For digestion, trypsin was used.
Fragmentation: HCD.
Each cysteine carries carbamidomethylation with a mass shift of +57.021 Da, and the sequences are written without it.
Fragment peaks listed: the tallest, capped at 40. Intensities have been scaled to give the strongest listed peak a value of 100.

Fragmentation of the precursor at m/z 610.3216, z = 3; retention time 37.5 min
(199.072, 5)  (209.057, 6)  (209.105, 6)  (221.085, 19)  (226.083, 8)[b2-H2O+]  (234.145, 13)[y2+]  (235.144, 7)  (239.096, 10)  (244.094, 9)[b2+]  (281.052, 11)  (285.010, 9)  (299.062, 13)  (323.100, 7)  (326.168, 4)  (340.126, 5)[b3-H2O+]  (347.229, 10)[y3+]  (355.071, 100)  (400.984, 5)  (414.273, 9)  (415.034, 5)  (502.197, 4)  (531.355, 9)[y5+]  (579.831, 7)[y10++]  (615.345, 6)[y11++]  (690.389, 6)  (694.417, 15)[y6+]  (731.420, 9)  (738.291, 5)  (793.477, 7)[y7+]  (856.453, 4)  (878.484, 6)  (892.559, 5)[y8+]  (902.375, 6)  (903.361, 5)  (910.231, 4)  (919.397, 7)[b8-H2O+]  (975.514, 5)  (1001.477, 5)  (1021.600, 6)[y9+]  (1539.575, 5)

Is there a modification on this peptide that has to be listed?
No.

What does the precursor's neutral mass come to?
By the relation M = (m/z − 1.00728) × 3, M is 1827.943 Da.

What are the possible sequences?
ENNELAHEVVYAILSK
Posterior probability: 0.99

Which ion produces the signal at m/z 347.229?
Ion: y3+. m/z: 347.229. Corresponds to the last 3 residues (LSK), charge 1+.

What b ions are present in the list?
b2.

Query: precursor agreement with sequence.
We calculate m/z 610.3195, so the error is +3.4 ppm.